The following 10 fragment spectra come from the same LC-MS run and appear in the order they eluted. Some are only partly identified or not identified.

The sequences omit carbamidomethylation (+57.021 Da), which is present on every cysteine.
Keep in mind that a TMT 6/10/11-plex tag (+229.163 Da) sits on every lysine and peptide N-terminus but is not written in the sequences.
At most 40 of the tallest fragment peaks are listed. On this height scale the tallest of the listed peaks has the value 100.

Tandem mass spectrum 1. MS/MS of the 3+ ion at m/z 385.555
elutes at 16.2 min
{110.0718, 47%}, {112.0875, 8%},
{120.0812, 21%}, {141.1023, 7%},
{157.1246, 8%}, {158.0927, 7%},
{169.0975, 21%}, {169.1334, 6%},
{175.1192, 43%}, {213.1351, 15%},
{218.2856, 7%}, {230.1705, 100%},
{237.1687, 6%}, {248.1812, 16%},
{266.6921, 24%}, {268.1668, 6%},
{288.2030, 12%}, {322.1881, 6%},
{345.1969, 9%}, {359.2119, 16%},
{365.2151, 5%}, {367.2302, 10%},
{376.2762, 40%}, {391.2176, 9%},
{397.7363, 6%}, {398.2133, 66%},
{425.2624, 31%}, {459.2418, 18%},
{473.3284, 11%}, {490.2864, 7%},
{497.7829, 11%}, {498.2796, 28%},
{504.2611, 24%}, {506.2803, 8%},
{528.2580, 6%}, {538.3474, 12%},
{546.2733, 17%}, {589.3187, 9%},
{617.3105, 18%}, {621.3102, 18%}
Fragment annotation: 175.1192 -> y1, 288.2030 -> y2, 425.2624 -> y3, 213.1351 -> y3(2+), 538.3474 -> y4, 345.1969 -> b1, 459.2418 -> b2, 546.2733 -> b3, 617.3105 -> b4, 158.0927 -> y1-NH3, 528.2580 -> b3-H2O, 589.3187 -> a4, 322.1881 -> int. AIH, 110.0718 -> immonium H, 112.0875 -> immonium R-NH3, 230.1705 -> tag ion
Shortlist:
- N[Deamidated]NSAIHIR - 0.90
- NN[Deamidated]SAIHIR - 0.05
Localization is not certain.
Modifications: deamidation on N1
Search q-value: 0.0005
Protein's organism: Rattus norvegicus

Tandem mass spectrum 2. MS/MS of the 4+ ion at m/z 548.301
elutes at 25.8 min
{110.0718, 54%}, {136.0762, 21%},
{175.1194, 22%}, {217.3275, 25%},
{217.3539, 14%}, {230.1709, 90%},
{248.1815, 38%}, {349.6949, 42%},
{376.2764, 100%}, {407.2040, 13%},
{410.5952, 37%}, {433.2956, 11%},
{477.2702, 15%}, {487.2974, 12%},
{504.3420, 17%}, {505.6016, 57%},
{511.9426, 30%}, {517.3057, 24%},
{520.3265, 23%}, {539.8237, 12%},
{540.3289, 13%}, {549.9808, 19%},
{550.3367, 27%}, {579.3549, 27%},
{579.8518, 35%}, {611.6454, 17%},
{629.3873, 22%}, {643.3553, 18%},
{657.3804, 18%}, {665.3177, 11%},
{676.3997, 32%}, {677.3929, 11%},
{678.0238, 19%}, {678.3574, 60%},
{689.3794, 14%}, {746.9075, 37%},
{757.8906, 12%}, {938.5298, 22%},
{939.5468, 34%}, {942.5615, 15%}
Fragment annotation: none made
Shortlist: none found

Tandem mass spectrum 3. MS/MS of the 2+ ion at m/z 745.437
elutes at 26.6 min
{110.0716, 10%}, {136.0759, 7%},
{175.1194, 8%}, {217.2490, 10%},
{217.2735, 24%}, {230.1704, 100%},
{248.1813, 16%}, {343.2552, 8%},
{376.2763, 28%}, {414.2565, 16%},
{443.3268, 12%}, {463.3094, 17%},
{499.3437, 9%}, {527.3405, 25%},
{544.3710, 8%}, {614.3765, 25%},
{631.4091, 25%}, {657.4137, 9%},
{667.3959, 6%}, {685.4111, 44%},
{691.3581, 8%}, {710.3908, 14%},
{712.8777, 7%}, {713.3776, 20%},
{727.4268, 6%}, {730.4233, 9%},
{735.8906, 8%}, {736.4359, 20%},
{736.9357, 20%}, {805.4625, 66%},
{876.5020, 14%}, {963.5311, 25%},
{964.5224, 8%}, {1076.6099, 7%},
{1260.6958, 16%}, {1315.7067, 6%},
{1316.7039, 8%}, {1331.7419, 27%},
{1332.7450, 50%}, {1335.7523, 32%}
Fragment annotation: 376.2763 -> y1, 463.3094 -> y2, 805.4625 -> y6, 876.5020 -> y7, 963.5311 -> y8, 1076.6099 -> y9, 414.2565 -> b2, 527.3405 -> b3, 614.3765 -> b4, 685.4111 -> b5, 667.3959 -> b5-H2O, 499.3437 -> a3, 657.4137 -> a5, 736.4359 -> parent-H2O(2+), 230.1704 -> tag ion, 736.9357 -> parent-H2O(2+) iso1
Shortlist:
- PSLSAPSSASK - 0.99
Modifications: only the fixed ones
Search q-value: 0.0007
Protein's organism: Rattus norvegicus

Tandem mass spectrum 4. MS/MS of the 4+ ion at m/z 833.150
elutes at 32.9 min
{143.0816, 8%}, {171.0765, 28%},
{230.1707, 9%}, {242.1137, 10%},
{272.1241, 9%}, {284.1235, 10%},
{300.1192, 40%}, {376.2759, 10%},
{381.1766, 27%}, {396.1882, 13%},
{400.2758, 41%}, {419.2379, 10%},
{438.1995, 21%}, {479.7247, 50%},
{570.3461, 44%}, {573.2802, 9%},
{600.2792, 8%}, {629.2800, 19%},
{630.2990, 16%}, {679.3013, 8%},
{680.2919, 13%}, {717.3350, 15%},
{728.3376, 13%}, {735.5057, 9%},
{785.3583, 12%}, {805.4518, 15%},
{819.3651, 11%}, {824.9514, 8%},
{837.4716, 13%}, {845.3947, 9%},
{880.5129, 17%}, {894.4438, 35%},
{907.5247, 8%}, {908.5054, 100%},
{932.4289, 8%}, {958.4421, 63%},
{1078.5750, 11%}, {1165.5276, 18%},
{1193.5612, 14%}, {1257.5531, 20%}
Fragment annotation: 573.2802 -> y5, 630.2990 -> y6, 717.3350 -> y7, 845.3947 -> y9, 958.4421 -> y10, 479.7247 -> y10(2+), 1257.5531 -> y13, 629.2800 -> y13(2+), 819.3651 -> y17(2+), 400.2758 -> b2, 570.3461 -> b4, 837.4716 -> b7, 908.5054 -> b8, 1078.5750 -> b10, 894.4438 -> y10-CH4SO, 1193.5612 -> y13-CH4SO, 880.5129 -> a8, 143.0816 -> int. P[Oxidation]G-CO, 171.0765 -> int. P[Oxidation]G, 242.1137 -> int. P[Oxidation]GA, 284.1235 -> int. PGE, 300.1192 -> int. GEP[Oxidation], 381.1766 -> int. P[Oxidation]GPP[Oxidation], 396.1882 -> int. P[Oxidation]GPQ, 438.1995 -> int. P[Oxidation]GPP[Oxidation]G, 600.2792 -> int. P[Oxidation]GPQGF, 230.1707 -> tag ion
Shortlist:
- GLP[Oxidation]GPP[Oxidation]GAP[Oxidation]GPQGFQGPPGEP[Oxidation]GEP[Oxidation]GASGPM[Oxidation]GPR - 0.30
- another sequence or form - 0.70

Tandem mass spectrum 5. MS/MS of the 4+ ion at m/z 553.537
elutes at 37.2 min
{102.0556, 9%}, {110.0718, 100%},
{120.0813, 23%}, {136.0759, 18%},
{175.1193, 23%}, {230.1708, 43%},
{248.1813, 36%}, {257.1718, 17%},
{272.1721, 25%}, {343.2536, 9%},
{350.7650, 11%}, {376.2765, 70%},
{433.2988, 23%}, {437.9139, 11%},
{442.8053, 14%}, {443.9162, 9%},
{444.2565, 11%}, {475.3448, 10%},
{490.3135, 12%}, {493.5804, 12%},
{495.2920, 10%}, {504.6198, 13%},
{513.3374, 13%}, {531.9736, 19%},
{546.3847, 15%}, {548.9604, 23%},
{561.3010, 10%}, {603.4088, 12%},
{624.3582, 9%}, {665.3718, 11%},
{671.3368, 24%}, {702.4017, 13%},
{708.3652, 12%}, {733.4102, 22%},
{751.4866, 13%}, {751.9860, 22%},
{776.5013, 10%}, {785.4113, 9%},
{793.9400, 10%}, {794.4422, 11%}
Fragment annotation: 376.2765 -> y1, 513.3374 -> y2, 257.1718 -> y2(2+), 671.3368 -> y10(2+), 493.5804 -> y11(3+), 733.4102 -> b4, 102.0556 -> immonium E, 110.0718 -> immonium H, 120.0813 -> immonium F, 230.1708 -> tag ion
Shortlist:
- FLQDHGSDSFLAEHK and a sodium ion in place of a proton (+21.982 Da), position not fixed by the fragments - 0.40
- another sequence or form - 0.60

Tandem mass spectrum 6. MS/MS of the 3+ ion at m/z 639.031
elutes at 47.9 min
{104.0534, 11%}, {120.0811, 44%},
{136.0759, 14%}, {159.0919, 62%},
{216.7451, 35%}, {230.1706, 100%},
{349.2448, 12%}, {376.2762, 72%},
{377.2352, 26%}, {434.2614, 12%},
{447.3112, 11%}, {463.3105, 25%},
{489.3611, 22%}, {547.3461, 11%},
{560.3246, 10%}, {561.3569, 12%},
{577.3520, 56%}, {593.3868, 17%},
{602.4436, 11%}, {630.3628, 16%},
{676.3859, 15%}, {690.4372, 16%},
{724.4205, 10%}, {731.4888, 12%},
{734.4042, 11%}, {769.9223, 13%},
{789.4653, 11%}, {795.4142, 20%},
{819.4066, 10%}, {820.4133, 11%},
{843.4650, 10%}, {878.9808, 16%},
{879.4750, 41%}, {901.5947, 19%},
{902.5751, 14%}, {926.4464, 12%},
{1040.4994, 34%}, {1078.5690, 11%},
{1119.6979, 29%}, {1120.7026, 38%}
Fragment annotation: 376.2762 -> y1, 447.3112 -> y2, 1078.5690 -> y8, 734.4042 -> y11(2+), 769.9223 -> y12(2+), 377.2352 -> b1, 561.3569 -> b3, 724.4205 -> b4, 349.2448 -> a1, 120.0811 -> immonium F, 136.0759 -> immonium Y, 230.1706 -> tag ion
Shortlist:
- FAIYLPPQAESAK and a sodium ion in place of a proton (+21.982 Da), position not fixed by the fragments - 0.90
Protein's organism: Rattus norvegicus

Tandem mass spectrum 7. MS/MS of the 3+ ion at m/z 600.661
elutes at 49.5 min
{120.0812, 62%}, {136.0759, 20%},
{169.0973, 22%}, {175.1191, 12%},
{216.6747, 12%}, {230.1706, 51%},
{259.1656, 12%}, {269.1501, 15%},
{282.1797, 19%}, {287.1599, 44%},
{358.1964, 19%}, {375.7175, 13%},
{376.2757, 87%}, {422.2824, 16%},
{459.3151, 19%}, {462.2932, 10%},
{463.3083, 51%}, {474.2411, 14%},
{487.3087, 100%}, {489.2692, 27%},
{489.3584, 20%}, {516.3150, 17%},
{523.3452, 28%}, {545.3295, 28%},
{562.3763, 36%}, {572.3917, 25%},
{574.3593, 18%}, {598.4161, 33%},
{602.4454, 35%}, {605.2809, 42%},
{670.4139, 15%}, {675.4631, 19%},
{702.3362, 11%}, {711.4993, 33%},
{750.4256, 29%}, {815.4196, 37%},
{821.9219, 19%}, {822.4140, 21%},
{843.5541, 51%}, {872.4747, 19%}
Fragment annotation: 376.2757 -> y1, 523.3452 -> y2, 670.4139 -> y3, 872.4747 -> y5, 474.2411 -> b2, 605.2809 -> b3, 702.3362 -> b4, 815.4196 -> b5, 120.0812 -> immonium F, 230.1706 -> tag ion
Shortlist:
- EDMPIIN[Deamidated]SFFK - 0.90
Modifications: deamidation on N7

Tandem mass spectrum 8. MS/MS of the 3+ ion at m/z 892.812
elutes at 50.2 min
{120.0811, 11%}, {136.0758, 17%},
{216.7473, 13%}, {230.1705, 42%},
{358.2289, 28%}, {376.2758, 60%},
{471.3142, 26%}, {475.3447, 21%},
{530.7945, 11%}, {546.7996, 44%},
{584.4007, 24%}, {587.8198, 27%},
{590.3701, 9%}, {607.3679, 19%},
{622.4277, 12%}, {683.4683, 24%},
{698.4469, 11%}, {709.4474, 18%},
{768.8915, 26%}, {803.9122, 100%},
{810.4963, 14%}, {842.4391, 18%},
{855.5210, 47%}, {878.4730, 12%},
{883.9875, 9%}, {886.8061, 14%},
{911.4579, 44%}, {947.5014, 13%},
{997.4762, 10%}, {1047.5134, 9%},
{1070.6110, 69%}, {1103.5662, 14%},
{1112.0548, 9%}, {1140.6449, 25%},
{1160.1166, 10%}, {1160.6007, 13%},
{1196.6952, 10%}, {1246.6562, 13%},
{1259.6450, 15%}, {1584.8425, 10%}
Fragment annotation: 376.2758 -> y1, 475.3447 -> y2, 709.4474 -> y4, 810.4963 -> y5, 1070.6110 -> y7, 768.8915 -> y11(2+), 911.4579 -> y14(2+), 997.4762 -> y16(2+), 1103.5662 -> y18(2+), 1160.1166 -> y19(2+), 358.2289 -> b1, 471.3142 -> b2, 584.4007 -> b3, 683.4683 -> b4, 855.5210 -> b6, 1140.6449 -> b9, 886.8061 -> parent-H2O(3+), 120.0811 -> immonium F, 136.0758 -> immonium Y, 230.1705 -> tag ion
Shortlist:
- QILVGDIGDTVEDPYTSFVK with a sodium ion in place of a proton (+21.982 Da); the site is not settled - 0.90
Protein's organism: Rattus norvegicus

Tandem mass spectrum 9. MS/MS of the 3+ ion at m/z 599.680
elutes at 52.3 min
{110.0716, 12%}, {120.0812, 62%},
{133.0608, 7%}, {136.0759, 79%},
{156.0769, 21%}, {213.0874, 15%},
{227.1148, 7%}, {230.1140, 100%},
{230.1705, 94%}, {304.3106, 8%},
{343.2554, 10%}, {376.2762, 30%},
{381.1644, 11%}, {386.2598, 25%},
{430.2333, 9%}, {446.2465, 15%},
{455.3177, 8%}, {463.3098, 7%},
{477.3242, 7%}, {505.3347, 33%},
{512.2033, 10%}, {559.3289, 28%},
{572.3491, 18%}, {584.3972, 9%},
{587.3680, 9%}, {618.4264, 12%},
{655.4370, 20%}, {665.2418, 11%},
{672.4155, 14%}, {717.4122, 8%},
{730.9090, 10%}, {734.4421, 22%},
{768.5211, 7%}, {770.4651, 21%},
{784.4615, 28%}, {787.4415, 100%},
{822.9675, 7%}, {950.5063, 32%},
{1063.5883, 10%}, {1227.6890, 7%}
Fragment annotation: 133.0608 -> y1, 230.1140 -> y2, 587.3680 -> y3, 734.4421 -> y4, 446.2465 -> b2, 559.3289 -> b3, 672.4155 -> b4, 787.4415 -> b5, 950.5063 -> b6, 1063.5883 -> b7, 784.4615 -> b9(2+), 213.0874 -> y2-NH3, 717.4122 -> y4-NH3, 455.3177 -> int. KP, 505.3347 -> int. FK, 120.0812 -> immonium F, 136.0759 -> immonium Y, 230.1705 -> tag ion
Shortlist:
- SEILDYLFKPN - 0.99
Modifications: only the fixed ones
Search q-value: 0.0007
Protein's organism: Rattus norvegicus

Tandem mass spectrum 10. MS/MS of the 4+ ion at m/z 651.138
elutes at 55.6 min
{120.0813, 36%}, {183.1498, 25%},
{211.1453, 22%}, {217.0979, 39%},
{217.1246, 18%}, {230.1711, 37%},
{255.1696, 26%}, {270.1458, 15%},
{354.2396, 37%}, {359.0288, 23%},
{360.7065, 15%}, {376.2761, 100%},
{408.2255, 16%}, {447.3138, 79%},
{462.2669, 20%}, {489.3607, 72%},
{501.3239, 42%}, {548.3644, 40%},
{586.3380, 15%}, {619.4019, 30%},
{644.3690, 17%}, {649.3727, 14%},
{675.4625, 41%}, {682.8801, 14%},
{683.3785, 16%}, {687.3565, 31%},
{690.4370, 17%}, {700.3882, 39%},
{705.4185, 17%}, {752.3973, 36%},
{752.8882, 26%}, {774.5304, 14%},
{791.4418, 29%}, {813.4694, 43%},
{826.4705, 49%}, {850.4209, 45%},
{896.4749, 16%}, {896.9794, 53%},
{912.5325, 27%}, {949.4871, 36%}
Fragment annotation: 376.2761 -> y1, 489.3607 -> y2, 675.4625 -> y4, 774.5304 -> y5, 700.3882 -> b5, 813.4694 -> b6, 912.5325 -> b7, 120.0813 -> immonium F, 230.1711 -> tag ion
Shortlist:
- LN[Deamidated]GQGLVFTLPLTDQVSVIK - 0.85
- another sequence or form - 0.15
Modifications: deamidation on N2
Protein's organism: Rattus norvegicus

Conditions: The sample material stems from Rattus norvegicus. Sample conditions: material: adenohypophysis; multiplexed conditions: negative control and GnRH (gonadorelin) treated. Cleavage enzyme: trypsin. Data were collected with HCD fragmentation on Q Exactive HF.